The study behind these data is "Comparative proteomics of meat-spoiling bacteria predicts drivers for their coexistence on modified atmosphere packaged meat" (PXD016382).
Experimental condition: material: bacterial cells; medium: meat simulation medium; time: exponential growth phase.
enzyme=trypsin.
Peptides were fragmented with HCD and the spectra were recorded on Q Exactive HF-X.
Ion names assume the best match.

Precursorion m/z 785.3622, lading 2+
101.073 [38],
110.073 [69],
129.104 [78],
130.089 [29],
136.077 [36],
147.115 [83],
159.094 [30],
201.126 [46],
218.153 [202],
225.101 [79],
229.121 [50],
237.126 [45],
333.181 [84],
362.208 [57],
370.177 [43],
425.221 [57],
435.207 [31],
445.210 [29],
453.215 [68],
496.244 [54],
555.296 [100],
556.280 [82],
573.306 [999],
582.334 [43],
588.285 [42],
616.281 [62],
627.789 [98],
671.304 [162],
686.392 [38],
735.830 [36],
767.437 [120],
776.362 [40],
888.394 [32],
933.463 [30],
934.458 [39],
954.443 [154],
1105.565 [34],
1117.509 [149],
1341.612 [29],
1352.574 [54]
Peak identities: 147.12 [y(1) +K]; 218.15 [y(2) +A]; 333.18 [y(3) +D]; 496.24 [y(4) +Y]; 954.44 [y(8)]; 1117.51 [y(9) +Y]; 627.79 [y(10)++ +H]; 1341.61 [y(11) +S]; 671.30 [y(11)++]; 735.83 [y(12)++ +E]; 229.12 [b(2) +VE]; 453.22 [b(4) +SH]; 616.28 [b(5) +Y]; 888.39 [b(8) +GNT]; 1352.57 [b(11) +WYD]; 129.10 [y(1)-H2O]; 130.09 [y(1)-NH3]; 435.21 [b(4)-H2O]; 201.13 [a(2)]; 425.22 [a(4)]; 588.29 [a(5)]; 776.36 [prec-H2O++]; 225.10 [internal-SH]; 110.07 [imm(H)]; 136.08 [imm(Y)]; 159.09 [imm(W)]
Putative peptide: VESHYGNTWYDAK (99%)
Modifications: none | Formula: C71H96N18O23 | Error: +12.9 ppm | Explained intensity: 52% | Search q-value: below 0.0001 | Precursor neutral mass: 1568.710 Da | Order taken from the database: G6-T8